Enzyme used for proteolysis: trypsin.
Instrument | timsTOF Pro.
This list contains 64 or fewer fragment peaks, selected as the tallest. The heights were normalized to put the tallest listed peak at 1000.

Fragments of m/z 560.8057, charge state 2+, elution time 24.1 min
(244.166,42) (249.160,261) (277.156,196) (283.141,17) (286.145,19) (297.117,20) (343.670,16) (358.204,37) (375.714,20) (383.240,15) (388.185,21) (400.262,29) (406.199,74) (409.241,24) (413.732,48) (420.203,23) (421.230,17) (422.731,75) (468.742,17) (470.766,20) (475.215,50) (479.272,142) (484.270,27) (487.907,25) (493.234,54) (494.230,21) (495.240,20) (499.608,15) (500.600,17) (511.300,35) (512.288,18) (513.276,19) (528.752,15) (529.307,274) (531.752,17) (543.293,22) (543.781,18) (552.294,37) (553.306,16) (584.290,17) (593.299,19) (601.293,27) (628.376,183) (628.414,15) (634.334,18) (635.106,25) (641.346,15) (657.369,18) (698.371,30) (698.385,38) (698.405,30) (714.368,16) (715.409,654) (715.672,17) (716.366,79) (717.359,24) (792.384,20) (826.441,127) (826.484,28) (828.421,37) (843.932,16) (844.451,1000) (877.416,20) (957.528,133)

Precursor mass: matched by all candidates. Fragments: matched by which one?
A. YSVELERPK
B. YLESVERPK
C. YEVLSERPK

The answer is B. For the b and y ions, the match counts are 5 for A, 13 for B and 5 for C.

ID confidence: 99%
Peaks accounted for: 844.45 y7 | 715.41 y6 | 529.31 y4 | 249.16 a2 | 277.16 b2 | 628.38 y5 | 479.27 y8(2+) | 957.53 y8 | 826.44 y7-H2O | 422.73 y7(2+) | 406.20 b3 | 493.23 b4 | 475.22 b4-H2O | 413.73 y7-H2O(2+) | 244.17 y2 | 698.39 y6-NH3 | 358.20 y6(2+) | 552.29 precursor-NH3(2+) | 511.30 y4-H2O | 400.26 y3 | 388.19 b3-H2O | 470.77 y8-NH3(2+) | 512.29 y4-NH3 | 383.24 y3-NH3